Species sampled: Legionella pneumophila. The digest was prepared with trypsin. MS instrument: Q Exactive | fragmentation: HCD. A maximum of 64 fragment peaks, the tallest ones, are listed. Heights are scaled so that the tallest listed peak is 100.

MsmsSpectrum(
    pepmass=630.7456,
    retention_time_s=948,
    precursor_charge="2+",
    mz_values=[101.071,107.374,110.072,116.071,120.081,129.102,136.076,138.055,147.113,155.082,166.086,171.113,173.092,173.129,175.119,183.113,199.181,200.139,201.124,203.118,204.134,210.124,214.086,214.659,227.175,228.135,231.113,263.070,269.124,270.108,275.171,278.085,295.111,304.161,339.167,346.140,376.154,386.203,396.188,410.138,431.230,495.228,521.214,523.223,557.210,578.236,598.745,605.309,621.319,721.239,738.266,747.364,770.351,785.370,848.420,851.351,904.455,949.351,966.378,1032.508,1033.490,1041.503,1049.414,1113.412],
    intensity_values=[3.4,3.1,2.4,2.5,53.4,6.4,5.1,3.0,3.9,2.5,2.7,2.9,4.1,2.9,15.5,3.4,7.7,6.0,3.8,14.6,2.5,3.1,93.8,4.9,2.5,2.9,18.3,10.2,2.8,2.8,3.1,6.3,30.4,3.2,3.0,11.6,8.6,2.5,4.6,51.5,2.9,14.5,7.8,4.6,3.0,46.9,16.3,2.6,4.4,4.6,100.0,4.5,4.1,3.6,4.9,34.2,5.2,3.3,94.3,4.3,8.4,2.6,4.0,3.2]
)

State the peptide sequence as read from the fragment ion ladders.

The precursor, m/z 630.7456 with charge state 2+, has neutral mass 1259.477 Da.

Stepping through the y ions from the C-terminus, beginning from water plus a proton (19.018):
y1 175.119: +156.101 = R
y2 304.161: +129.042 = E
y4 521.214: +217.053 = possibly C(+57.02) + G
y5 578.236: +57.022 = G
y6 738.266: +160.030 = C(+57.02)
y7 851.351: +113.085 = L/I
y8 966.378: +115.027 = D
y9 1113.412: +147.034 = M(+15.99)
Delta mass, final y ion to intact peptide (MH+): 147.07 = F

The b-ion series, read from the N-terminus, with a start of 1.007 (one proton):
b2 295.111: +294.104 = possibly F + M(+15.99), or M + Y
b3 410.138: +115.027 = D
b4 523.223: +113.085 = L/I

Partial sequence: FM(+15.99)DLC(+57.02)G[217.053]ER. L is written for L/I.

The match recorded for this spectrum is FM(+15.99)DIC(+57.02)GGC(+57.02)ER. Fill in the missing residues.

- GC(+57.02): calculated 217.052, observed 217.053
Its calculated mass is 1259.473 Da, and the precursor gives 1259.477.

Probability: 0.99
Fragment matches: 120.08 is imm F | 175.12 is y1 | 231.11 is b2-CH4SO | 263.07 is int. M(+15.99)D | 295.11 is b2 | 304.16 is y2 | 346.14 is b3-CH4SO | 376.15 is int. M(+15.99)DI | 410.14 is b3 | 495.23 is a4 | 521.21 is y4 | 523.22 is b4 | 557.21 is y9²⁺ | 578.24 is y5 | 598.75 is p-CH4SO²⁺ | 721.24 is y6-NH3 | 738.27 is y6 | 851.35 is y7 | 949.35 is y8-NH3 | 966.38 is y8 | 1049.41 is y9-CH4SO | 1113.41 is y9